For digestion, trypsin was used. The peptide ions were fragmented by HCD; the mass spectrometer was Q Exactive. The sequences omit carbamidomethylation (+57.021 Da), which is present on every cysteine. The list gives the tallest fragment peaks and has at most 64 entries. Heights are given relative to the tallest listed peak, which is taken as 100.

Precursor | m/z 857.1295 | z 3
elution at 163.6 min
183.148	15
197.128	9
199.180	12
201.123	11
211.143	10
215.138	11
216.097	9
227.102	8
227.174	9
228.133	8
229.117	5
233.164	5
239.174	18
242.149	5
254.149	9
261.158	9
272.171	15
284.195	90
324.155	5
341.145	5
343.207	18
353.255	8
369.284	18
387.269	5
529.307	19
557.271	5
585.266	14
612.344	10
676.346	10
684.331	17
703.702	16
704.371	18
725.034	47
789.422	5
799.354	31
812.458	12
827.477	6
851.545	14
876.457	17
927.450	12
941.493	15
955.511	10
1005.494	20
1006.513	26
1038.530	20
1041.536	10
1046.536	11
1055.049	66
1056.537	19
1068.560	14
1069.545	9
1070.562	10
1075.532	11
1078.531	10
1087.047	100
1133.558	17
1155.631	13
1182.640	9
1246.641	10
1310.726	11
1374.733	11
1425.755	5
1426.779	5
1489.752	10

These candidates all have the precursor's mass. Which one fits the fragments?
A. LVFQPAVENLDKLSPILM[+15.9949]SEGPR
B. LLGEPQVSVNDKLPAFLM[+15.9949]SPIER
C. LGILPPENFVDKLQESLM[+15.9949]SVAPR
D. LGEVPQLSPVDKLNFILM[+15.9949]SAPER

The peptide is LGILPPENFVDKLQESLM[+15.9949]SVAPR (C). Match counts for b and y ions: 2 for A, 2 for B, 14 for C and 0 for D.

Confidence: 0.99
Fragment assignments:
272.171,y2
343.207,y3
529.307,y5
676.346,y6
789.422,y7
876.457,y8
1005.494,y9
1133.558,y10
1246.641,y11
1374.733,y12
1489.752,y13
1038.530,y18^2
1087.047,y19^2
284.195,b3
612.344,y6-CH4SO
812.458,y8-CH4SO
1182.640,y11-CH4SO
1425.755,y13-CH4SO
1055.049,y19-CH4SO^2
1078.531,y19-NH3^2
324.155,int. PPE
341.145,int. PEN
585.266,int. PPENF
684.331,int. PPENFV